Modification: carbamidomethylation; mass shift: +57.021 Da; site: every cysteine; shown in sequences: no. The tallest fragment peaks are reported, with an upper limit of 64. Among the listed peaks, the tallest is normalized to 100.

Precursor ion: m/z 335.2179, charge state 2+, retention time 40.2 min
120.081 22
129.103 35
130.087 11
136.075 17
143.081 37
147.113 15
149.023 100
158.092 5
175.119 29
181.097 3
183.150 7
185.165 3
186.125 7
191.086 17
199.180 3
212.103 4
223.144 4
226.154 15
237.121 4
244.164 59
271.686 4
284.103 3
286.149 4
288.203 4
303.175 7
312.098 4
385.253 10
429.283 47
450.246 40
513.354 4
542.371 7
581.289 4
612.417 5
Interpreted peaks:
129.103,y1-H2O
130.087,y1-NH3
143.081,b2
147.113,y1
226.154,y2-H2O
244.164,y2
Leading candidate: AALVAPK (confidence 75%)
Observed mass: 668.421 Da

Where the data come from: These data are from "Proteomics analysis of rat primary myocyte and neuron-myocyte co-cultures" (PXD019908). In terms of species, the sample is from Rattus norvegicus. Recorded for this sample: material: neonatal cardiomyocyte and sympathetic neuron co-culture cells; treatment: co-culture with sympathetic stellate neurons. Digestion enzyme: trypsin. Acquisition was done on Q Exactive.